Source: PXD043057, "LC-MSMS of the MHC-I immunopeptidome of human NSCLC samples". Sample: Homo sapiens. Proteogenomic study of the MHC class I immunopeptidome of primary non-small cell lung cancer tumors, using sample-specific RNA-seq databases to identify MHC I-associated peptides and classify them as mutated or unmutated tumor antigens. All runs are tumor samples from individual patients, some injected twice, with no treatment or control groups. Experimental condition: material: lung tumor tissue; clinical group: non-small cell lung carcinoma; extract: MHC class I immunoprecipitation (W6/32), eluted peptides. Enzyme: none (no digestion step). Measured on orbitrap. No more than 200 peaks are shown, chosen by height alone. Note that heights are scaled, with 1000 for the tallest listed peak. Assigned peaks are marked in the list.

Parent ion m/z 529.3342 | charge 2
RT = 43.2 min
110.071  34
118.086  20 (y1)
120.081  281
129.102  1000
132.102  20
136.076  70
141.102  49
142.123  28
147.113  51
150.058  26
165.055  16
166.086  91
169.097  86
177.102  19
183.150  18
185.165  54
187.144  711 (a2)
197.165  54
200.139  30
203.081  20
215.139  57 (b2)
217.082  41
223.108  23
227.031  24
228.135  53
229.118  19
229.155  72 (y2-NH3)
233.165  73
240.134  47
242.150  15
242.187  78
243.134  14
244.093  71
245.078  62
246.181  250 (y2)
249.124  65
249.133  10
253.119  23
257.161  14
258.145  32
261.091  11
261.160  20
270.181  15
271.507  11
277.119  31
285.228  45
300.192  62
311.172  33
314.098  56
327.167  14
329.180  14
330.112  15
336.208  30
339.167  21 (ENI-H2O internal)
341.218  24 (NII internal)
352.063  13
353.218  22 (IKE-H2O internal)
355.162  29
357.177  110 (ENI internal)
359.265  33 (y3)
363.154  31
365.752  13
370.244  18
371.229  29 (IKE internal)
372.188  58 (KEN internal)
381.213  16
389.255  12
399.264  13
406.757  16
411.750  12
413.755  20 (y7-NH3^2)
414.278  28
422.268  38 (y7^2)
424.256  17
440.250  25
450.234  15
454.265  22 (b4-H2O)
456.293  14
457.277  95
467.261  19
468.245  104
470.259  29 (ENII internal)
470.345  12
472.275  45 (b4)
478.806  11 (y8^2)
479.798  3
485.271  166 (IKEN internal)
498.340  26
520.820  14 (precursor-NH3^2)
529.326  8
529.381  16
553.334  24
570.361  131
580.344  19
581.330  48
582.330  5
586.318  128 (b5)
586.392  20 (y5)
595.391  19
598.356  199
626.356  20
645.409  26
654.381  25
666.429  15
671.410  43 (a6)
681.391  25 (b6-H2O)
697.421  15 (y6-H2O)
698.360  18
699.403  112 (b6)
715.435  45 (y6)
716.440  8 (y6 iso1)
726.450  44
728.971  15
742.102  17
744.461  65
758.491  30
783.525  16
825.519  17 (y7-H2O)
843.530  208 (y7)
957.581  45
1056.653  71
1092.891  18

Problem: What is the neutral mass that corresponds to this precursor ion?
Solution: It is 1056.654 Da, since (m/z − 1.00728) × 2 gives that value.

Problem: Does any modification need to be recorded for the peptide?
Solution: Negative.

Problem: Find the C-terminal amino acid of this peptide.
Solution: V (valine).

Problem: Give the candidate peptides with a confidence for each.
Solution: TIKENIIKV - 0.99

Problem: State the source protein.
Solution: Spliceosome associated factor 3, U4/U6 recycling protein (SART3, Q15020), residues 865 to 873.

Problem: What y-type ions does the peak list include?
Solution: y1, y2, y3, y5, y6, y7 and y8.